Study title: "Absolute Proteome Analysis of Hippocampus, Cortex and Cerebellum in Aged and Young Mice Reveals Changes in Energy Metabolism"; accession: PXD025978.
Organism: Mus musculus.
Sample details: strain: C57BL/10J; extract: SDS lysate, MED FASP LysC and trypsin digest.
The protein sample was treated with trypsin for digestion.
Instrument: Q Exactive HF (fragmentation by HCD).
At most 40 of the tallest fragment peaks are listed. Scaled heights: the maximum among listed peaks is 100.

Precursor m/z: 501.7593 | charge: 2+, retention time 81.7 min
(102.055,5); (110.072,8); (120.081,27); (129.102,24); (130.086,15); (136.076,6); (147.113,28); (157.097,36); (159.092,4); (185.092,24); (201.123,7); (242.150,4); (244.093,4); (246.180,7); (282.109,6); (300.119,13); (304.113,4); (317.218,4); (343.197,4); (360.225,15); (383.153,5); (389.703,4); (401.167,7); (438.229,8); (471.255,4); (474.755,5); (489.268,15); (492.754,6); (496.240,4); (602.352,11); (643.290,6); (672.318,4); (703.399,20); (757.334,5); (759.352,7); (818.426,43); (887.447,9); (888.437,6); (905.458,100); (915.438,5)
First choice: PSDTIENVK, 99%
PTMs: none
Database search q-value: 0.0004
Observed mass: 1001.504 Da
Ions assigned:
(102.055,5) immonium E; (110.072,8) ?; (120.081,27) ?; (129.102,24) y1-H2O; (130.086,15) y1-NH3; (136.076,6) ?; (147.113,28) y1; (157.097,36) a2; (159.092,4) ?; (185.092,24) b2; (201.123,7) ?; (242.150,4) ?; (244.093,4) int. EN; (246.180,7) y2; (282.109,6) b3-H2O; (300.119,13) b3; (304.113,4) int. SDT; (317.218,4) ?; (343.197,4) y3-NH3; (360.225,15) y3; (383.153,5) b4-H2O; (389.703,4) ?; (401.167,7) b4; (438.229,8) ?; (471.255,4) y4-H2O; (474.755,5) ?; (489.268,15) y4; (492.754,6) prec-H2O 2+; (496.240,4) b5-H2O; (602.352,11) y5; (643.290,6) b6; (672.318,4) ?; (703.399,20) y6; (757.334,5) b7; (759.352,7) ?; (818.426,43) y7; (887.447,9) y8-H2O; (888.437,6) y8-NH3; (905.458,100) y8; (915.438,5) ?